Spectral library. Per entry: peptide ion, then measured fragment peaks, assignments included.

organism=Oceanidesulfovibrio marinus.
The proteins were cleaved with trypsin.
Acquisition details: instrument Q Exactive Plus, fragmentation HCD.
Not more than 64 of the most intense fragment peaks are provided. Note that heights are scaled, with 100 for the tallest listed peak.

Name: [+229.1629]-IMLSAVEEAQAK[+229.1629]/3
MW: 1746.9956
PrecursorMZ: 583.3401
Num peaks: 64
101.0712 8 Imm-Q
102.0552 35 Imm-E
104.0531 10 Imm-M
110.0714 7
120.0808 42
136.0754 13
155.0812 9
156.0765 3
171.1125 4 int AV
175.1187 7
183.0762 14
200.1026 14 int AQ
201.1231 4 int LS
213.0864 4
220.2768 8
229.1179 16 int VE
230.1697 26 whole tag
231.0972 5 int EE-CO
241.0812 15 int EE-H2O
259.0919 29 int EE
279.1833 15
284.1232 4
288.1881 5 y(3)++
311.1333 4
312.1185 4
315.2588 4 a(1)
328.7025 9
343.2530 12 b(1)
358.1599 4 int VEE
364.2215 27
373.2263 7
376.2746 98 y(1)
422.7604 15
446.3082 4
447.3118 100 y(2)
474.2937 9 b(2)
487.2822 6
523.3435 4
539.3381 12
557.3591 4 y(3)-H2O
558.3433 21 y(3)-NH3
575.3704 52 y(3)
587.3760 12 b(3)
613.3870 9
629.3807 6 y(4)-NH3
646.4075 28 y(4)
656.3980 12 b(4)-H2O
664.3489 8
674.4097 21 b(4)
700.3801 4
717.4535 4 a(5)
727.4359 13 b(5)-H2O
745.4467 81 b(5)
760.4541 8
773.4363 4
775.4506 11 y(5)
795.3920 5
829.4246 9
844.5148 38 b(6)
866.4255 6
890.4310 6
904.4904 6 y(6)
973.5584 23 b(7)
1102.5979 8 b(8)
Probability: 99%

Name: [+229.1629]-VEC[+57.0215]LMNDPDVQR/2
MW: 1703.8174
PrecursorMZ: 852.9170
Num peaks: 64
110.0714 1
112.0871 2 Imm-R-NH3
121.2750 2
121.2804 1
121.3870 1
136.0751 1
158.0920 2 y(1)-NH3
159.1331 1
173.1493 1
175.1186 19 y(1)
176.1592 2
213.0865 2 int DP
213.2226 1
221.3179 1
221.3313 2
230.1697 21 whole tag
235.1184 1
248.1802 16
253.1290 2
269.1239 1
286.1500 4 y(2)-NH3
301.2425 7 a(1)
303.1765 2 y(2)
312.1544 1 int PDV
329.2375 14 b(1)
331.2170 1
335.1487 2
376.2744 4
385.2181 2 y(3)-NH3
402.2448 37 y(3)
430.2848 2 a(2)
440.2131 1 int PDVQ
458.2802 11 b(2)
527.3020 1
532.2914 1
590.3160 2 a(3)
596.3129 1 y(5)-H2O
597.2966 4 y(5)-NH3
614.3245 100 y(5)
618.3099 5 b(3)
677.3490 1
703.3948 2 a(4)
729.4094 6
731.3959 6 b(4)
782.4578 1
820.9624 2
843.3945 1 y(7)
843.9088 3 prec-H2O++
844.3990 5 prec-NH3++
844.4908 4
862.4340 5 b(5)
974.4349 2 y(8)
976.4790 3 b(6)
1074.4800 2 b(7)-NH3
1091.5044 55 b(7)
1092.6445 1
1247.5455 2 y(10)
1303.5833 6 b(9)
1370.6455 1
1376.5931 3 y(11)
1402.6575 1 b(10)
1546.7019 2
1547.6832 3
1548.6862 4
Probability: 99%

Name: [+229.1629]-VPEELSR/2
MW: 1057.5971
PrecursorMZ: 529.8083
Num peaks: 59
110.0717 1
112.0872 1 Imm-R-NH3
115.0870 1
132.4481 1
132.5787 2
132.5835 9
132.5899 10
136.0761 1
158.0930 4 y(1)-NH3
173.1500 2
175.1195 12 y(1)
175.1572 3
176.1603 4
188.1598 1
220.3956 2
220.4061 2
220.6348 2
220.6523 3
227.1030 1
229.1670 2
230.1578 1
230.1709 44 whole tag
230.1845 1
245.1250 4 y(2)-NH3
248.1818 3
293.1850 1
301.2442 12 a(1)
301.6733 1
305.6617 1
329.2393 21 b(1)
330.2701 1
343.2541 1
355.1972 1
356.1466 1 int PEE
359.2501 2
372.2256 5
373.2254 8
375.2357 9 y(3)
375.2733 4
376.2322 5
376.2764 100
383.1937 1
403.7644 1
433.2981 17
443.2831 4
504.2804 3 y(4)
512.3409 13
520.8016 3 prec-H2O++
555.3340 3 b(3)
684.3788 7 b(4)
730.3752 19 y(6)
797.4623 3 b(5)
829.4447 1
884.4899 2 b(6)
899.5558 2
900.4695 3
900.5714 1
901.4772 7
904.4901 2
Probability: 98%

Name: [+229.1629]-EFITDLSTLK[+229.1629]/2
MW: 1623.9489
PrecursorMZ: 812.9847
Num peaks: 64
110.0715 5
120.0809 10 Imm-F
136.0756 6
156.0767 3
158.0924 2
159.0915 6
175.1188 14
176.1598 2
230.1700 22 whole tag
245.1812 2
248.1804 7
263.1387 3
272.1717 5
305.1602 2
331.2171 5 a(1)
359.2120 15 b(1)
376.2750 18 y(1)
430.2495 3
457.2966 2
473.3282 8
474.2683 2
480.2559 7
489.3584 3 y(2)
506.2805 6 b(2)
547.3415 4
558.3442 2
586.3398 2
590.4058 2 y(3)
619.3651 5 b(3)
667.4341 2
677.4406 4 y(4)
701.3667 11
716.3769 2
720.4145 2 b(4)
725.9033 3
734.9099 5
746.8694 3
772.9038 2
781.4077 6
781.9115 100
782.9453 4
790.5259 6 y(5)
803.9742 5 prec-H2O++
804.4517 7
804.8962 4
806.3960 2
830.4964 2
835.4396 8 b(5)
862.4570 4
905.5544 2 y(6)
910.4602 2
926.4528 4
931.5440 2
948.5228 2 b(6)
979.4534 2
1006.5974 4 y(7)
1266.7509 2 y(9)
1268.6036 2
1450.8147 2
1466.8417 2
1467.8472 4
1468.6753 2
1469.6527 2
1470.8645 2
Probability: 99%

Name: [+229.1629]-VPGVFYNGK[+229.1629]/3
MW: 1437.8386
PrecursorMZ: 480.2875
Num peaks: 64
110.0715 73
119.0493 4
120.0809 90 Imm-F
136.0756 100 Imm-Y
158.0924 4
175.1188 18
209.1032 4
220.1403 5
223.1551 9
230.1699 23 whole tag
233.0917 3
248.1804 40
251.1499 4
257.1455 4
278.1128 5 int YN
283.1436 11
301.2428 7 a(1)
305.1603 3
329.2379 38 b(1)
345.1964 4
351.7305 7
352.2319 8
376.2751 15 y(1)
411.7701 3
412.2705 3
415.9035 6
416.2376 7
425.2650 10
425.7661 12
433.2593 4
433.2962 44 y(2)
468.2887 4
468.7906 9
482.2860 30
482.7879 47
483.3188 9
497.7790 7
498.2805 13
524.8307 9
525.3323 17
530.3126 19 y(3)-NH3
538.8284 11
539.3301 21
547.3398 41 y(3)
554.3218 12
554.3862 14 a(4)
554.8224 23
555.3238 25
558.3068 4
560.8560 4
564.3082 3
574.3463 11
574.8483 18
575.3501 19
582.3806 53 b(4)
622.8502 4
623.3517 10
623.8524 14
658.8694 3
659.3704 5
693.3748 9 y(4)-NH3
701.4534 5 a(5)
710.4022 12 y(4)
729.4490 28 b(5)
Probability: 99%